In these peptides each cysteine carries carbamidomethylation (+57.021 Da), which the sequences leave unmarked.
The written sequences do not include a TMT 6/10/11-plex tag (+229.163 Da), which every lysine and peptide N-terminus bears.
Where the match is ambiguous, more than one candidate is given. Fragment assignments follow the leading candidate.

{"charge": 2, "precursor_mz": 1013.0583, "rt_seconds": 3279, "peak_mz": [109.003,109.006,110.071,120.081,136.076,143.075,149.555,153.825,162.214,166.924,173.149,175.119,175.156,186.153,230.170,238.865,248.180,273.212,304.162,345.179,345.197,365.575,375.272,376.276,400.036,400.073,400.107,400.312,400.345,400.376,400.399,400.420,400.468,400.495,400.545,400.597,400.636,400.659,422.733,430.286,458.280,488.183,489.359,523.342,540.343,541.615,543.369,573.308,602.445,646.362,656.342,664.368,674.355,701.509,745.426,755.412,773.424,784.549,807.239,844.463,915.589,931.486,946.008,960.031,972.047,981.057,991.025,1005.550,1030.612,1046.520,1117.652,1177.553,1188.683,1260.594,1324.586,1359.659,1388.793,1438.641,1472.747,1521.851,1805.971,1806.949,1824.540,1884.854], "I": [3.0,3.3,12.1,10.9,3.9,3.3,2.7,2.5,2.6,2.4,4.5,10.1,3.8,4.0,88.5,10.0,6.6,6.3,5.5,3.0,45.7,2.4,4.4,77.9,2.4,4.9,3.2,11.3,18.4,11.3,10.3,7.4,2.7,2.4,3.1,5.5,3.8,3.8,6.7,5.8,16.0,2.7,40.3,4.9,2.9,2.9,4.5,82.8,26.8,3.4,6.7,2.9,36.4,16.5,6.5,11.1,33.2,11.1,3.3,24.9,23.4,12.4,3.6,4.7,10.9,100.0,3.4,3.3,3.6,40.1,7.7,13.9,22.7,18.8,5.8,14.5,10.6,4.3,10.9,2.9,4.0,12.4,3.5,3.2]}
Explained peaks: y1 = 376.276, y2 = 489.359, y3 = 602.445, y4 = 701.509, b1 = 345.197, b2 = 458.280, b3 = 573.308, b4 = 674.355, b5 = 773.424, b6 = 844.463, b7 = 931.486, b8 = 1046.520, b9 = 1177.553, b10 = 1324.586, y5-CH4SO = 784.549, y6-CH4SO = 915.589, y7-CH4SO = 1030.612, y8-CH4SO = 1117.652, y9-CH4SO = 1188.683, y11-CH4SO = 1388.793, b4-H2O = 656.342, b5-H2O = 755.412, b10-CH4SO = 1260.594, b11-CH4SO = 1359.659, b12-CH4SO = 1472.747, a2 = 430.286, a4 = 646.362, a5 = 745.426, precursor-CH4SO++ = 981.057, tag ion = 230.170
Peptide: DLDTVASDMM[+15.9949]VLLK
Match confidence: fairly confident, 95%
Formula: C82[13C]8H155N17[15N]2O28S2
Calculated mass: 2024.0939 Da
Matched intensity: 74%
Backbone bonds with an ion: 13 of 13
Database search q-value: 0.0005
Organism: Rattus norvegicus
Precursor neutral mass: 2024.102 Da

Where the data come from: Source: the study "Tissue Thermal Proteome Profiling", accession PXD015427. The sample derives from Rattus norvegicus. Enzymatic digestion was performed using trypsin. Spectra were acquired by HCD fragmentation; the instrument was Q Exactive.